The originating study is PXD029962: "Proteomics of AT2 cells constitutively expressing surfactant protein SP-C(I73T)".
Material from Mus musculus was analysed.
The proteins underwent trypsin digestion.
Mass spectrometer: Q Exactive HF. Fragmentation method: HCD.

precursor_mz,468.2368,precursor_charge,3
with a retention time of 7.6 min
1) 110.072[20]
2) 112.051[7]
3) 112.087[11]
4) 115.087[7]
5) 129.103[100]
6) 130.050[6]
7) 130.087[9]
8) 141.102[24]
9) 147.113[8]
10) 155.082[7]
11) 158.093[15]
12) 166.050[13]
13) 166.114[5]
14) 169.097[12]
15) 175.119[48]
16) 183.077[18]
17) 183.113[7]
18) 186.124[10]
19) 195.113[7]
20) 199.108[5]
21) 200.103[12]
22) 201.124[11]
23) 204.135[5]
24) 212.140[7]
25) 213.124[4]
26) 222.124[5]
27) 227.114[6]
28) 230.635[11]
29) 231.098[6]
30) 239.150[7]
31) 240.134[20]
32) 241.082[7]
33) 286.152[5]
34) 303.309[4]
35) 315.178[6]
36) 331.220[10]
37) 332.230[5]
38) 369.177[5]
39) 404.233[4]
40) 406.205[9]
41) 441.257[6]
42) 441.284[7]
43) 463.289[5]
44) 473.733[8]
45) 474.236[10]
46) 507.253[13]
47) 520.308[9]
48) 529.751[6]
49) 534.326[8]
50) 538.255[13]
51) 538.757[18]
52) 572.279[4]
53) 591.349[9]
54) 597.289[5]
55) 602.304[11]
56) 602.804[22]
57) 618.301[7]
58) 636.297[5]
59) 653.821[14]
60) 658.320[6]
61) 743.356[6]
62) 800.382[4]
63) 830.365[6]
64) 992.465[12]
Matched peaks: {"175.119": "y1", "331.220": "y2", "166.114": "y2(2+)", "230.635": "y3(2+)", "473.733": "y7(2+)", "538.255": "y8(2+)", "602.304": "y9(2+)", "200.103": "b2", "158.093": "y1-17", "222.124": "y3-17(2+)", "572.279": "y4-17", "286.152": "y4-18(2+)", "830.365": "y6-17", "183.077": "b2-17", "112.087": "imm. R-17"}
Candidates, best first:
1. AQKEVEEEERR, 0.99
Cleavages seen: 6 of 10
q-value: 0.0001
Taxon: Mus musculus
Neutral mass: 1401.689 Da
Stretches of unproven order: A1-Q2, V5-E8